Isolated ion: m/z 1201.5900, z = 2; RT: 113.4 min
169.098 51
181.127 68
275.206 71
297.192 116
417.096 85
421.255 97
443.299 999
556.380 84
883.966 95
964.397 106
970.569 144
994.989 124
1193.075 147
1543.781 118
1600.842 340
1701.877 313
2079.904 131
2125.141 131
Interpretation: IDGESAQTGSLEEDWDLLPAKK, 90%
Mods: none
Formula: C104H164N26O39
Calculated monoisotopic mass: 2401.1649 Da
Share of listed intensity explained: 74%
Protein match: Calreticulin (crt-1, P27798)
Position in protein: 181-202
Residues whose order the peaks leave open: I1-Q7, S10-D14, W15-L17, P19-A20
Annotation: 275.206 = y2; 443.299 = y4; 556.380 = y5; 970.569 = y8; 1543.781 = y13; 1600.842 = y14; 1701.877 = y15; 1193.075 = p-NH3^2; 169.098 = int PA; 297.192 = int PAK

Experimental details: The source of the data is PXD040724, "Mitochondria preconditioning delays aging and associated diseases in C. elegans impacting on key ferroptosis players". The sample is from Caenorhabditis elegans. Sample details: material: whole worms; extract: tryptic digest of worm lysate. The digest was prepared with trypsin. The instrument in this experiment was Q Exactive.